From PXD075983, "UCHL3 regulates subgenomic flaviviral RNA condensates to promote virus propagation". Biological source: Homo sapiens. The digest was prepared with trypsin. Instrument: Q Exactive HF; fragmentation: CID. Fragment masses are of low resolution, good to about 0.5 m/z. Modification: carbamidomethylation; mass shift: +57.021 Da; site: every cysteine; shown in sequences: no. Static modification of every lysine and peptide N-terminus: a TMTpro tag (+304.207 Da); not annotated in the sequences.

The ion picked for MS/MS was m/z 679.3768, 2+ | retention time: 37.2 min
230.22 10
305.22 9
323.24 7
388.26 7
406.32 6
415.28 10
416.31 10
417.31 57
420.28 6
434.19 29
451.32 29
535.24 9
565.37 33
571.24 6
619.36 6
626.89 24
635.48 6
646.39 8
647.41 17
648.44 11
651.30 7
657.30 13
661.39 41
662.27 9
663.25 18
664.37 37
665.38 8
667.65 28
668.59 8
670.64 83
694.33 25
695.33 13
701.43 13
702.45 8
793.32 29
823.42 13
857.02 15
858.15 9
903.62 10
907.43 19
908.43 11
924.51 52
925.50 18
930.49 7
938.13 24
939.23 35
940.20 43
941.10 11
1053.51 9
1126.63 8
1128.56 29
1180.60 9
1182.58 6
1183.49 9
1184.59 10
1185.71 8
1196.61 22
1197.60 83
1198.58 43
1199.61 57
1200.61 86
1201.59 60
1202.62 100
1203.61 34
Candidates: {"M(ox)LVENLYR": "75%"}
Precursor neutral mass: 1356.739 Da
Assigned peaks: y3 +LYR 451.32, y5 +EN 694.33, b3 +M(ox)LV 664.37, b5 +EN 907.43, b7 +LY 1183.49, y3-NH3 434.19, y6-H2O^2 388.26, b3-H2O 646.39, y4 or b2 565.37, y6 or b4 793.32, p-H2O^2 670.64, b3+i 665.38, y5+i 695.33, b5+i 908.43